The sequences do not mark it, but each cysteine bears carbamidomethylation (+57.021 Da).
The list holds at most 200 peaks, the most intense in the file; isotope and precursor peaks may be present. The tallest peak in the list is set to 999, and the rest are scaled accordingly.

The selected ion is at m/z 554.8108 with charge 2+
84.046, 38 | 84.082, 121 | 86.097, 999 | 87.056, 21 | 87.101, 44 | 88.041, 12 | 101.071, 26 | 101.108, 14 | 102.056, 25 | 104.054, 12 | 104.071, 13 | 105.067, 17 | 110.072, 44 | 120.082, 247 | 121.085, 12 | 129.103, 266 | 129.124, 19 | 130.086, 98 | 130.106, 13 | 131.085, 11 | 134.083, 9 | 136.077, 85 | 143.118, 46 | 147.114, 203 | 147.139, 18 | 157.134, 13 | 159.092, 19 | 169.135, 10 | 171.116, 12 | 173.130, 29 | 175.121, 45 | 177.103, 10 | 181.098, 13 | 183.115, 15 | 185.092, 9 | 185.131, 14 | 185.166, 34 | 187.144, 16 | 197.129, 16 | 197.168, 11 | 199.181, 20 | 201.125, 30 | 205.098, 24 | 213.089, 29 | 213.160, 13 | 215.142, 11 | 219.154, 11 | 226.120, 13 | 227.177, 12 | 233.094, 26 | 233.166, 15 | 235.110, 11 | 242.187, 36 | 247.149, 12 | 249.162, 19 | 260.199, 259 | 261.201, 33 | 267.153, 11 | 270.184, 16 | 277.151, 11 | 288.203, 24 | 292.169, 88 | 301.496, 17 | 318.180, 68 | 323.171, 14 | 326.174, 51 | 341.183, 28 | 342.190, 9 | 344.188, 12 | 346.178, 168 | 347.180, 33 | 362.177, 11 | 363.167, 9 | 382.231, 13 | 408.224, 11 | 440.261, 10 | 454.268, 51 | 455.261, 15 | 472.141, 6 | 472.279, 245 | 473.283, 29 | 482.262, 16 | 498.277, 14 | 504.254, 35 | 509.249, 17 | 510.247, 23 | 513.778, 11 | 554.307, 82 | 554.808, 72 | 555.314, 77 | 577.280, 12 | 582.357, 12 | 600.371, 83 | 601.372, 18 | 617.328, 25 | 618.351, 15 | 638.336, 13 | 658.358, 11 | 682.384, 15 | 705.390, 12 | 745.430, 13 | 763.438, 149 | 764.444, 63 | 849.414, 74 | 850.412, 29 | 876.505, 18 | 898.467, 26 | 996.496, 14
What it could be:
* [Formyl]-GFIYKPDLK, high
Matched intensity: 75%
Bond coverage: 6 of 8
Species: Homo sapiens
Order taken from the database: G1-F2, P6-D7
Annotated peaks: 86.10 L/I immonium, 129.10 y1-H2O, 260.20 y2, 120.08 F immonium, 472.28 y4, 147.11 y1, 346.18 b3, 763.44 y6, 84.08 K-NH3 immonium, 130.09 y1-NH3, 292.17 int YK, 136.08 Y immonium, 600.37 y5, 555.31 prec(2+) 13C, 849.41 b7, 554.81 prec(2+), 318.18 a3, 764.44 y6 13C, 454.27 y4-H2O, 326.17 int PDL, 87.10 L/I immonium 13C, 242.19 y2-H2O, 261.20 y2 13C, 347.18 b3 13C, 850.41 b7 13C, 473.28 y4 13C, 213.09 int PD, 341.18 int KPD, 233.09 b2, 205.10 a2, 601.37 y5 13C, 509.25 b4, 101.11 K immonium, 130.11 y1-H2O 13C, 745.43 y6-H2O, 88.04 D immonium, 121.09 F immonium 13C, 185.09 int PD-CO

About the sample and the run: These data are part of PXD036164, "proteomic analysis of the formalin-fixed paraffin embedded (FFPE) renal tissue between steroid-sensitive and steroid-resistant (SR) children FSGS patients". The origin of the sample is Homo sapiens. Experimental condition: material: kidney biopsy, formalin-fixed paraffin-embedded; clinical group: focal segmental glomerulosclerosis (children). The protein sample was treated with trypsin for digestion. Measured on Q Exactive HF (HCD).